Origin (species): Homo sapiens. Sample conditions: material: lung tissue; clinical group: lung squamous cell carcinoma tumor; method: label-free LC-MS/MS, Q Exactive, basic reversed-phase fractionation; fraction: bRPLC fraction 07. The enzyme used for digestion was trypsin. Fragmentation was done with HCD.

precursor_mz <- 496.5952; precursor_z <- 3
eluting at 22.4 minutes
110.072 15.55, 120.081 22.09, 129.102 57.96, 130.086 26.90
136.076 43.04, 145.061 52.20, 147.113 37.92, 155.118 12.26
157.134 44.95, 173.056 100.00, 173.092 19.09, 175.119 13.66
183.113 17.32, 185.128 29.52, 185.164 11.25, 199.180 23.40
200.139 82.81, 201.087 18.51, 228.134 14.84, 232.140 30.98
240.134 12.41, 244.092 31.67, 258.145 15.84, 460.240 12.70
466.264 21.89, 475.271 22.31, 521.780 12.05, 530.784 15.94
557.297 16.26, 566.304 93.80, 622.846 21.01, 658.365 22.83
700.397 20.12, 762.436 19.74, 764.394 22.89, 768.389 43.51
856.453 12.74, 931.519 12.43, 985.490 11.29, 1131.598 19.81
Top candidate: (carb)-EAIAELEREKEK
Posterior probability: 99%
Formula: C62H106N18O24; Calculated monoisotopic mass: 1486.7627 Da; Share of listed intensity explained: 59%; Cleavages seen: 6 of 11; Taxon: Homo sapiens; Neutral mass: 1486.764 Da; Residues whose order the peaks leave open: L6-E11
Peak assignments:
y(1)-18 129.102
y(1)-17 130.086
a(1) 145.061
y(1) 147.113
AI-28 internal 157.134
b(1) 173.056
AE-28 internal 173.092
AI internal 185.128
AE internal 201.087
b(2) 244.092
y(2)-18 258.145
y(7)(2+) 466.264
y(8)-18(2+) 521.780
y(8)(2+) 530.784
y(9)-18(2+) 557.297
y(9)(2+) 566.304
y(10)(2+) 622.846
y(11)(2+) 658.365
y(7) 931.519
y(9) 1131.598